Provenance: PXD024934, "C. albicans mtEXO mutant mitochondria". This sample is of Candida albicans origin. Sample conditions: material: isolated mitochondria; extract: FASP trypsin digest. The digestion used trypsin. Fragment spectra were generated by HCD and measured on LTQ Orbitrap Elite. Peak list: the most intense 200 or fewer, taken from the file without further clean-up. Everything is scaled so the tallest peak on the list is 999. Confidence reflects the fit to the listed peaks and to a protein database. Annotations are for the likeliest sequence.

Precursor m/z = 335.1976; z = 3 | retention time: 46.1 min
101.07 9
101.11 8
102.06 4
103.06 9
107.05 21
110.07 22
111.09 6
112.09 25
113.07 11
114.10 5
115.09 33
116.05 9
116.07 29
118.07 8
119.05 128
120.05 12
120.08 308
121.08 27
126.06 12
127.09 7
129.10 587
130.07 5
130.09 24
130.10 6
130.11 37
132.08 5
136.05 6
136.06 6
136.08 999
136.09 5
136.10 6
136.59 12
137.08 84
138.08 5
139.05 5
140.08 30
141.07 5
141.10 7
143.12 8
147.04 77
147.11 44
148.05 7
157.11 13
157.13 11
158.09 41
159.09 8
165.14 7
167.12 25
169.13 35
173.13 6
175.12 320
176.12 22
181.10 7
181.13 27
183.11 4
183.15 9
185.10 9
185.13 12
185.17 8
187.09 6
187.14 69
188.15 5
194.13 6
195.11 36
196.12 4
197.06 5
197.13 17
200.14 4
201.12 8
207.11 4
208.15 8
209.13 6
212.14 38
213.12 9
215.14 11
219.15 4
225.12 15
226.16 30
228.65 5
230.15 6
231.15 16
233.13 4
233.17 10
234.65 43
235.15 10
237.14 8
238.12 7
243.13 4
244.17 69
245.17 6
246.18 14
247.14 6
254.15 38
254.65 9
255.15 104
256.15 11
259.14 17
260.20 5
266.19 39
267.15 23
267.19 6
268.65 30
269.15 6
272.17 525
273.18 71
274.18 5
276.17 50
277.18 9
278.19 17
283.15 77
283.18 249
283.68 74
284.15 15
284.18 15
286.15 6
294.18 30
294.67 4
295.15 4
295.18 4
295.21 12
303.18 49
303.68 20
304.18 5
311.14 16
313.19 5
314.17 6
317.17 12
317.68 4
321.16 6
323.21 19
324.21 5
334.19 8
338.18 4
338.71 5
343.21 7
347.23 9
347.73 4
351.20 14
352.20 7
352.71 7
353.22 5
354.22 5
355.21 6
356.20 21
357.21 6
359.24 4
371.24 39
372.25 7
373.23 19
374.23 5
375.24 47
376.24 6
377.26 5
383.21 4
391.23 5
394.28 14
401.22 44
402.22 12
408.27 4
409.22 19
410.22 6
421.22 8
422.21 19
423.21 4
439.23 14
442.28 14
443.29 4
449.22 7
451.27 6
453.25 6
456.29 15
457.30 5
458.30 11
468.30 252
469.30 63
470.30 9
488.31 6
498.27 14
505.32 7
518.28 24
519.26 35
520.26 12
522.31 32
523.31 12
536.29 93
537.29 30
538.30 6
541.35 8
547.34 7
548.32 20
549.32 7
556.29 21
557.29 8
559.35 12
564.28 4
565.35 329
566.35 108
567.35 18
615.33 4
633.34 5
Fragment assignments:
101.11  immonium K
112.09  immonium R-NH3
120.08  immonium F
121.08  immonium F+i
136.08  immonium Y
136.59  y(2)²⁺
157.11  y(1)-H2O
158.09  y(1)-NH3
167.12  PP-CO internal
169.13  PV-CO internal
175.12  y(1)
176.12  y(1)+i
195.11  PP internal
196.12  PP internal+i
197.13  PV internal
226.16  KP internal
234.65  y(4)²⁺
235.15  y(4)²⁺+i
255.15  y(2)-NH3
256.15  y(2)-NH3+i
268.65  b(4)²⁺
269.15  b(4)²⁺+i
272.17  y(2)
273.18  y(2)+i
274.18  y(2)+2i
276.17  FK internal
277.18  FK internal+i
283.15  a(2)
283.18  y(5)²⁺
283.68  y(5)²⁺+i
284.15  a(2)+i
284.18  y(5)²⁺+2i
294.18  PPV internal
295.18  PPV internal+i
311.14  b(2)
317.17  b(5)²⁺
317.68  b(5)²⁺+i
323.21  KPP internal
324.21  KPP internal+i
338.71  y(6)-NH3²⁺
347.23  y(6)²⁺
347.73  y(6)²⁺+i
371.24  y(3)
372.25  y(3)+i
373.23  FKP internal
374.23  FKP internal+i
391.23  PPVP internal
421.22  b(3)-H2O
422.21  b(3)-NH3
423.21  b(3)-NH3+i
439.23  b(3)
451.27  y(4)-NH3
468.30  y(4)
469.30  y(4)+i
470.30  y(4)+2i
518.28  b(4)-H2O
519.26  b(4)-NH3
520.26  b(4)-NH3+i
536.29  b(4)
537.29  b(4)+i
538.30  b(4)+2i
548.32  y(5)-NH3
549.32  y(5)-NH3+i
565.35  y(5)
566.35  y(5)+i
567.35  y(5)+2i
615.33  b(5)-H2O
633.34  b(5)
Sequences that fit:
#1 YFKPPVPR (prob. 99%)
Chemical formula: C50H74N12O10
Calculated mass: 1002.5651 Da
Mass error: +5.9 ppm
Explained intensity: 64%
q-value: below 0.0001
Species: Candida albicans
Neutral mass: 1002.571 Da